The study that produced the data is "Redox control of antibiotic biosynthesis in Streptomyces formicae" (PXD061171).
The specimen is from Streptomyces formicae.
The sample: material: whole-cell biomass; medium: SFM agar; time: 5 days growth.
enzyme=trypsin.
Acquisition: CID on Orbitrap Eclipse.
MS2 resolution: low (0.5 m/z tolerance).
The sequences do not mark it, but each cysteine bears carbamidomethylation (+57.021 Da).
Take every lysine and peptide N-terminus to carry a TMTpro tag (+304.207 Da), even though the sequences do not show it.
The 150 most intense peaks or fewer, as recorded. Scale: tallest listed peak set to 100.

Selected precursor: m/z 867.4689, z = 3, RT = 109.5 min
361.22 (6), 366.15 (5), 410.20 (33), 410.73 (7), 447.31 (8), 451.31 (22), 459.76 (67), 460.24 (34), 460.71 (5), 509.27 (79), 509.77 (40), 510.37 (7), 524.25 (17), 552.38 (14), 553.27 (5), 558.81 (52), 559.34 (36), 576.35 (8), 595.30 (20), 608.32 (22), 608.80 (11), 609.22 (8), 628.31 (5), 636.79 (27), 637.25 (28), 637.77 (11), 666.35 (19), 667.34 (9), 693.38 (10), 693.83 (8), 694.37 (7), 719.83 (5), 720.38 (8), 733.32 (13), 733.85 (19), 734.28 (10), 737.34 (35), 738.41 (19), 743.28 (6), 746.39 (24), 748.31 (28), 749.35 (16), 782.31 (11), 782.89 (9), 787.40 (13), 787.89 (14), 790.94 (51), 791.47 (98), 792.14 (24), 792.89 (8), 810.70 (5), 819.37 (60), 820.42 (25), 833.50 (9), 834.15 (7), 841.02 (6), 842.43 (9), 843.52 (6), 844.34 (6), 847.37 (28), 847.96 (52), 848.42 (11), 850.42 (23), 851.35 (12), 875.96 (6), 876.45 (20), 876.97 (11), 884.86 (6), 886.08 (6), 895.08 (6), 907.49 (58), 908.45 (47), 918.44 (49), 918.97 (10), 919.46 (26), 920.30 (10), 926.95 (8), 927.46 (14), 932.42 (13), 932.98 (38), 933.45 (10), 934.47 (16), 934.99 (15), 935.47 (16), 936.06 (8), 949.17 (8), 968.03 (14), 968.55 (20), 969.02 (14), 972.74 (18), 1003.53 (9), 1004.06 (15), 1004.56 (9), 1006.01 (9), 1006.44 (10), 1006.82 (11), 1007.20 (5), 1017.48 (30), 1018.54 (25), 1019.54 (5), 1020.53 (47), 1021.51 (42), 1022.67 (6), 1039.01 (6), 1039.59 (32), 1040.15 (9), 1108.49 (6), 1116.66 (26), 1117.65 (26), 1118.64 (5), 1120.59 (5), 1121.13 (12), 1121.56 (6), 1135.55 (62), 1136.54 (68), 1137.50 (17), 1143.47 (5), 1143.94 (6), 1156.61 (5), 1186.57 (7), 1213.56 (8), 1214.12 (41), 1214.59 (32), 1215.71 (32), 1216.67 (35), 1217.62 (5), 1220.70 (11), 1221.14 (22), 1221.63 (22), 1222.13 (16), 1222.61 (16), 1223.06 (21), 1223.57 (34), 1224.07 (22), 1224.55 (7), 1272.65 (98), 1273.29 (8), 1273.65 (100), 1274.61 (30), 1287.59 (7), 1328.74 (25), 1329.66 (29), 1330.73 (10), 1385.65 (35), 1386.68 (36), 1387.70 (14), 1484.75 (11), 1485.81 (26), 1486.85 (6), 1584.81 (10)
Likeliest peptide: AAEGDAVVVVLHDLGLAAAYADR
Match probability: 99%
Lower-ranked matches: none
Precursor error: -3.1 ppm | Explained intensity: 36% | Protein: Heme ABC transporter, ATPase component HmuV (KY5_2272, A0A291Q674) | Location: 208-230 | Protein's organism: Streptomyces formicae | Neutral mass: 2599.385 Da | Order not shown by the fragments: A1-A2, G4-D5, A21-D22
Peaks accounted for: {"361.22": "y3", "447.31": "b2", "524.25": "y4", "576.35": "b3", "595.30": "y5", "636.79": "y12 2+", "666.35": "y6", "667.34": "y6 M+1", "693.38": "y13 2+", "720.38": "a5 or y7-NH3", "733.32": "b12 2+", "737.34": "y7", "738.41": "y7 M+1", "748.31": "b5", "749.35": "b5 M+1", "790.94": "b13 2+", "819.37": "b6", "820.42": "b6 M+1", "842.43": "y16 2+", "847.96": "b14 2+", "850.42": "y8", "851.35": "y8 M+1", "876.45": "b15 2+", "907.49": "y9", "918.44": "b7", "927.46": "y18 2+", "932.98": "b16 2+", "968.03": "b17 2+", "1003.53": "b18 2+ or y10-NH3", "1017.48": "b8", "1020.53": "y10", "1039.01": "b19 2+", "1116.66": "b9", "1120.59": "b20 2+", "1135.55": "y11", "1214.12": "b22 2+", "1272.65": "y12", "1328.74": "b11", "1385.65": "y13", "1386.68": "y13 M+1", "1484.75": "y14"}